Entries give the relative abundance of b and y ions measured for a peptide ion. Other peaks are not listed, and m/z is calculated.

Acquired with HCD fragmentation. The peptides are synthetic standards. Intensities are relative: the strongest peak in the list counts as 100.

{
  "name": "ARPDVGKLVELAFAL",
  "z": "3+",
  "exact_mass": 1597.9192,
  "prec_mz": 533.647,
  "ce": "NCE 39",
  "mz": [132.102, 203.139, 228.146, 350.207, 362.709, 419.251, 440.225, 468.785, 533.306, 539.294, 589.848, 596.315, 625.367, 698.901, 724.410, 837.494, 936.562, 1065.605, 1178.689, 1249.726],
  "intensity": [100, 50, 24, 2, 3, 12, 33, 8, 10, 20, 11, 17, 9, 1, 22, 11, 8, 6, 1, 2],
  "annotation": ["y1", "y2", "b2", "y3", "b7 2+", "b8 2+", "b4", "b9 2+", "b10 2+", "b5", "b11 2+", "b6", "b12 2+", "b13 2+", "b7", "b8", "b9", "b10", "b11", "b12"]
}

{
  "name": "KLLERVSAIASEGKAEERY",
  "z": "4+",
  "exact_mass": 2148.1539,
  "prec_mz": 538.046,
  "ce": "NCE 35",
  "mz": [182.081, 242.186, 320.711, 334.156, 338.182, 355.270, 370.245, 398.203, 413.761, 418.210, 426.714, 449.279, 467.225, 484.313, 491.235, 505.821, 518.638, 534.751, 541.340, 555.957, 561.653, 570.270, 584.856, 596.267, 598.971, 626.812, 636.666, 662.331, 667.305, 674.360, 677.888, 705.847, 755.381, 795.400, 852.421, 897.552, 897.953, 981.464, 1010.636, 1068.496, 1081.673, 1139.533],
  "intensity": [43, 8, 4, 3, 13, 2, 1, 17, 2, 2, 62, 11, 34, 1, 6, 13, 3, 20, 10, 6, 1, 21, 7, 30, 13, 4, 90, 4, 85, 100, 5, 3, 2, 6, 18, 3, 1, 5, 2, 6, 1, 2],
  "annotation": ["y1", "b2", "b5 2+", "y5 2+", "y2", "b3", "b6 2+", "y6 2+", "b7 2+", "y11 3+", "y7 2+", "b8 2+", "y3", "b4", "y8 2+", "b9 2+", "b15 3+", "y9 2+", "b10 2+", "y15 3+", "b16 3+", "y10 2+", "b11 2+", "y4", "y16 3+", "y11 2+", "y17 3+", "y12 2+", "y5", "y18 3+", "b13 2+", "y13 2+", "y14 2+", "y6", "y7", "b8", "y16 2+", "y8", "b9", "y9", "b10", "y10"]
}

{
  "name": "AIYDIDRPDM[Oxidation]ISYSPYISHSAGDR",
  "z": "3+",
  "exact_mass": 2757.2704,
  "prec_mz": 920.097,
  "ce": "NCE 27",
  "mz": [175.119, 185.128, 321.651, 347.167, 348.192, 365.167, 418.204, 421.709, 463.219, 503.241, 505.237, 530.259, 551.767, 576.303, 595.283, 603.777, 642.295, 660.319, 676.815, 691.330, 703.835, 720.331, 729.327, 776.873, 785.366, 828.882, 842.411, 847.431, 850.391, 877.409, 956.431, 958.940, 1005.475, 1015.482, 1034.481, 1059.510, 1091.995, 1102.528, 1127.528, 1148.537, 1189.560, 1206.050, 1206.546, 1206.562, 1287.582, 1292.587, 1319.630, 1352.623, 1406.662, 1439.655, 1552.739, 1569.725, 1656.757],
  "intensity": [14, 22, 6, 5, 5, 7, 7, 8, 13, 3, 19, 2, 88, 5, 45, 13, 20, 8, 9, 6, 17, 7, 58, 8, 4, 12, 22, 12, 4, 4, 4, 5, 15, 2, 9, 10, 9, 100, 2, 6, 35, 14, 28, 28, 37, 6, 11, 12, 11, 10, 2, 12, 19],
  "annotation": ["y1", "b2", "y6 2+", "y3", "b3", "y7 2+", "y4", "y8 2+", "b4", "y9 2+", "y5", "b9 2+", "y10 2+", "b5", "y11 2+", "b10 2+", "y6", "b11 2+", "y12 2+", "b6", "b12 2+", "y13 2+", "y7", "y14 2+", "b13 2+", "b14 2+", "y8", "b7", "y15 2+", "b15 2+", "y17 2+", "b16 2+", "y9", "b17 2+", "y18 2+", "b9", "y19 2+", "y10", "b19 2+", "y20 2+", "y11", "y21 2+", "b10", "b21 2+", "y22 2+", "b23 2+", "b11", "y12", "b12", "y13", "y14", "b13", "b14"]
}

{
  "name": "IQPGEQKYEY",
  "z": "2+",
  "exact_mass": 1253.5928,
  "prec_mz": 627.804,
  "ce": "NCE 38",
  "mz": [182.081, 242.150, 311.124, 507.232, 602.282, 730.341, 916.405, 1013.457],
  "intensity": [67, 100, 11, 33, 55, 19, 26, 84],
  "annotation": ["y1", "b2", "y2", "y8 2+", "y4", "y5", "y7", "y8"]
}

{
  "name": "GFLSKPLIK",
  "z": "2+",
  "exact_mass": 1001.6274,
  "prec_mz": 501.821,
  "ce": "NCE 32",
  "mz": [147.113, 205.097, 260.197, 299.718, 318.181, 343.234, 373.281, 399.776, 405.213, 470.334, 473.310, 533.308, 598.429, 685.461, 743.445, 798.545, 856.529],
  "intensity": [50, 61, 18, 2, 13, 7, 2, 48, 8, 77, 21, 2, 22, 100, 12, 72, 7],
  "annotation": ["y1", "b2", "y2", "y5 2+", "b3", "y6 2+", "y3", "y7 2+", "b4", "y4", "y8 2+", "b5", "y5", "y6", "b7", "y7", "b8"]
}

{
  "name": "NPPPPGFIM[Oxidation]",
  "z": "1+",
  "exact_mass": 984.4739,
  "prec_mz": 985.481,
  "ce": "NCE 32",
  "mz": [166.053, 212.103, 279.137, 309.156, 406.208, 426.206, 580.280, 677.333, 707.351, 774.385, 871.438],
  "intensity": [19, 4, 7, 32, 5, 2, 30, 100, 1, 89, 27],
  "annotation": ["y1", "b2", "y2", "b3", "b4", "y3", "y5", "y6", "b7", "y7", "y8"]
}

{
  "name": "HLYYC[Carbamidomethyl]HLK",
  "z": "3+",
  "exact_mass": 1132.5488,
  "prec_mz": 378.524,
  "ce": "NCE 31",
  "mz": [147.113, 199.132, 251.150, 260.197, 360.679, 397.256, 414.214, 437.687, 442.210, 557.286, 577.277, 720.350, 737.308, 874.366, 883.413],
  "intensity": [28, 7, 100, 17, 4, 25, 48, 2, 7, 25, 12, 23, 21, 2, 11],
  "annotation": ["y1", "y3 2+", "b2", "y2", "y5 2+", "y3", "b3", "b6 2+", "y6 2+", "y4", "b4", "y5", "b5", "b6", "y6"]
}

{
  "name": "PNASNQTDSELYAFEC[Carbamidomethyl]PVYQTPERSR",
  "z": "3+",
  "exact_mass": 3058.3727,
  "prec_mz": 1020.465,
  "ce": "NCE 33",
  "mz": [175.119, 209.630, 212.103, 262.151, 283.140, 322.677, 370.172, 373.201, 418.252, 437.230, 484.215, 518.762, 612.274, 616.823, 644.347, 696.838, 713.321, 745.395, 761.359, 828.348, 834.894, 870.412, 951.944, 1008.486, 1073.007, 1116.523, 1157.507, 1174.037, 1232.638, 1392.669],
  "intensity": [16, 3, 40, 8, 33, 7, 9, 6, 12, 9, 3, 16, 3, 36, 10, 51, 3, 4, 17, 6, 28, 51, 52, 48, 21, 100, 7, 71, 7, 6],
  "annotation": ["y1", "y3 2+", "b2", "y2", "b3", "y5 2+", "b4", "y6 2+", "y3", "y7 2+", "b5", "y8 2+", "b6", "y10 2+", "y5", "y11 2+", "b7", "y6", "y12 2+", "b8", "y13 2+", "y14 2+", "y15 2+", "y16 2+", "y17 2+", "y18 2+", "b11", "y19 2+", "y10", "y11"]
}

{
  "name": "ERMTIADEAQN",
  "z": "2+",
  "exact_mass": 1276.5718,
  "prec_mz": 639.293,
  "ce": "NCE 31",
  "mz": [133.061, 261.119, 286.151, 332.156, 409.197, 473.719, 509.237, 518.239, 631.323, 702.360, 817.387, 946.430, 1017.467, 1145.526],
  "intensity": [54, 32, 5, 6, 13, 31, 16, 13, 45, 47, 72, 100, 94, 36],
  "annotation": ["y1", "y2", "b2", "y3", "b7 2+", "b8 2+", "b9 2+", "b4", "b5", "b6", "b7", "b8", "b9", "b10"]
}

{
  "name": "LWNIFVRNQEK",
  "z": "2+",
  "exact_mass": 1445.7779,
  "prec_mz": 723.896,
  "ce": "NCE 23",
  "mz": [147.113, 276.155, 300.171, 414.214, 518.257, 527.298, 574.315, 650.844, 667.354, 674.358, 674.366, 773.426, 773.434, 920.495, 929.536, 1033.579, 1147.622, 1171.637, 1300.680],
  "intensity": [24, 24, 53, 81, 7, 35, 75, 20, 56, 54, 54, 41, 41, 100, 15, 24, 84, 18, 31],
  "annotation": ["y1", "y2", "b2", "b3", "y4", "b4", "y9 2+", "b10 2+", "y10 2+", "y5", "b5", "y6", "b6", "y7", "b7", "y8", "y9", "b9", "b10"]
}

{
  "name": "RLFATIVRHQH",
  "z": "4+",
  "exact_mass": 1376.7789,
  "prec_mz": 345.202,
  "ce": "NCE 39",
  "mz": [156.077, 270.192, 284.135, 338.686, 395.228, 417.261, 421.194, 445.751, 481.270, 488.298, 577.295, 589.346, 676.364, 789.448],
  "intensity": [100, 88, 10, 8, 4, 54, 6, 1, 2, 14, 8, 3, 17, 4],
  "annotation": ["y1", "b2", "y2", "y5 2+", "y6 2+", "b3", "y3", "y7 2+", "y8 2+", "b4", "y4", "b5", "y5", "y6"]
}

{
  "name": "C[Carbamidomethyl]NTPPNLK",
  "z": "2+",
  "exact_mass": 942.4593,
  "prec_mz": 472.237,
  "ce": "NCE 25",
  "mz": [147.113, 260.197, 275.081, 284.676, 335.200, 374.240, 376.129, 471.293, 568.345, 669.393, 684.277, 783.436, 797.361],
  "intensity": [12, 5, 54, 6, 1, 3, 33, 21, 100, 51, 1, 9, 3],
  "annotation": ["y1", "y2", "b2", "y5 2+", "y6 2+", "y3", "b3", "y4", "y5", "y6", "b6", "y7", "b7"]
}